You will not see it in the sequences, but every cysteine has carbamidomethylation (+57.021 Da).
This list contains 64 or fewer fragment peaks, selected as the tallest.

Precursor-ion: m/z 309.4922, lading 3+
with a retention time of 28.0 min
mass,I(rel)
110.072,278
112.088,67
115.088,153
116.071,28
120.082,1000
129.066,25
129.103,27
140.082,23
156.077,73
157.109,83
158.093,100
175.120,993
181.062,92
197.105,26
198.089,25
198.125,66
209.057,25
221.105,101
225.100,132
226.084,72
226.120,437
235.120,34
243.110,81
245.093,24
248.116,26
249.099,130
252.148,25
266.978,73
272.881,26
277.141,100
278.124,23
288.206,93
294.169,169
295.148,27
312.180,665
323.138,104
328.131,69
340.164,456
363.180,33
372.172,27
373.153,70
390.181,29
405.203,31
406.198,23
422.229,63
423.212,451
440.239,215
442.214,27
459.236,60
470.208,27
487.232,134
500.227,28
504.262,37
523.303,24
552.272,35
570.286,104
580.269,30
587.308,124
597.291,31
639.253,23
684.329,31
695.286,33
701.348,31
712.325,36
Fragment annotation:
y1 +R: 175.120
y2 +H: 312.180
y3 +Q: 440.239
y4 +F: 587.308
y5 +N: 701.348
y6^3+ +Q: 277.141
b2 +PQ: 226.120
b3 +N: 340.164
b4 +F: 487.232
y1-H2O: 157.109
y1-NH3: 158.093
y2-H2O: 294.169
y3-H2O: 422.229
y3-NH3: 423.212
y4-NH3: 570.286
y5-NH3: 684.329
b3-NH3: 323.138
b4-NH3: 470.208
a2: 198.125
a4: 459.236
QN internal: 243.110
QNF internal: 390.181
imm H: 110.072
imm R-NH3: 112.088
imm F: 120.082
Ranking: {"PQNFQHR": 0.99}
Modified residues: none; Elemental formula: C40H59N15O11; Monoisotopic mass: 925.4518 Da; Precursor mass error: +3.1 ppm; Matched intensity: 76%; Taxon: Homo sapiens; Observed mass: 925.455 Da

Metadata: Species: Homo sapiens. Fragmentation used: HCD.